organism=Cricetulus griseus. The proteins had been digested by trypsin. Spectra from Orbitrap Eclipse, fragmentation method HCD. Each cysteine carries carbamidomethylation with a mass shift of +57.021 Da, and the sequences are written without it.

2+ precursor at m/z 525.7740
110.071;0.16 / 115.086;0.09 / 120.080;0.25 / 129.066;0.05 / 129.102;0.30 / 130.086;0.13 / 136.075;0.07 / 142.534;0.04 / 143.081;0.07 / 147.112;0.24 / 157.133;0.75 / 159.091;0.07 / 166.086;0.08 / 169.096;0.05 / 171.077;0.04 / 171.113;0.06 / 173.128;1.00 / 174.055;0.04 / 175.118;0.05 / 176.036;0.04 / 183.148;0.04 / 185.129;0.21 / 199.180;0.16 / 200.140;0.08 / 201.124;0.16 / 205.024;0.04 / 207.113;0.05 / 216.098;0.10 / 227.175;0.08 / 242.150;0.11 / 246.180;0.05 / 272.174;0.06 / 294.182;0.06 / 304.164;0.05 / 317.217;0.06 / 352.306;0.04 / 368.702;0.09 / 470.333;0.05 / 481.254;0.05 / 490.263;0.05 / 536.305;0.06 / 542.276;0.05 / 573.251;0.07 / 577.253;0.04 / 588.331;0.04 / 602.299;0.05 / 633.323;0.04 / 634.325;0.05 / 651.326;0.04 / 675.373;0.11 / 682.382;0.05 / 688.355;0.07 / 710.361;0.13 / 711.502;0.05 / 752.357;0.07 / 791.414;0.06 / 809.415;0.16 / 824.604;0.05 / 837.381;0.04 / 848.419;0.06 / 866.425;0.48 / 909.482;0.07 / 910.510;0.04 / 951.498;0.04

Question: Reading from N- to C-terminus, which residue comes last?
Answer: K (lysine).

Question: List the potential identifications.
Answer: ALGSADELFK
Chance of being right: 0.99

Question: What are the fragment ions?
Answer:
ion	m/z
a2	157.133
y8	866.425
y1-H2O	129.102
imm. F	120.080
y1	147.112
b2	185.129
y7	809.415
y1-NH3	130.086
b3	242.150
internal GSA	216.098
y8-H2O	848.419
y4	536.305
y2	294.182
y9-H2O++	481.254
y9++	490.263
y5	651.326
y5-H2O	633.323

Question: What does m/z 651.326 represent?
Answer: What appears at m/z 651.326 is y5, namely the last 5 residues (DELFK), charge 1+.

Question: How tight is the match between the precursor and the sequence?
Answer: Error -5.6 ppm vs. calculated m/z 525.7769.

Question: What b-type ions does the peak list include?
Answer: b2 and b3.